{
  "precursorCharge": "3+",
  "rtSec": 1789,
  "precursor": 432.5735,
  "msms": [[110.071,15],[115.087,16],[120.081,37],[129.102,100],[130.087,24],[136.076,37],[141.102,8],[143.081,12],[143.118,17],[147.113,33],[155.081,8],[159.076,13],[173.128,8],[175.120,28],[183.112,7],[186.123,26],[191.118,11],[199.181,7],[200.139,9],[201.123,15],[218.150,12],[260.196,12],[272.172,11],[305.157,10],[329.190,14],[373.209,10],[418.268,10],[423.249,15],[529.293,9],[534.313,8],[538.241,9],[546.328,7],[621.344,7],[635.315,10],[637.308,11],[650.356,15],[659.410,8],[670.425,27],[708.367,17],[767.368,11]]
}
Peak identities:
- 147.113: y1+ +K
- 218.150: y2+ +A
- 418.268: y4+ +SI
- 546.328: y5+ +Q
- 659.410: y6+ +L
- 538.241: b5+
- 637.308: b6+ +V
- 129.102: y1-H2O+
- 130.087: y1-NH3+
- 200.139: y2-H2O+
- 201.123: y2-NH3+
- 529.293: y5-NH3+
- 110.071: immonium H
Call: TNHQGVLQSIAK, almost certain
Cleavages seen: 6 of 11 | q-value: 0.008 | Order taken from the database: T1-G5, S9-I10

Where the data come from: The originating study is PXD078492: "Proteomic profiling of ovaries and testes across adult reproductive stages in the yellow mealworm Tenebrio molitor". The sample analysed here came from Tenebrio molitor. Recorded for this sample: material: ovary; time: 1 days post-eclosion. Proteolytic enzyme: trypsin. Run on Q Exactive HF, fragmented with HCD.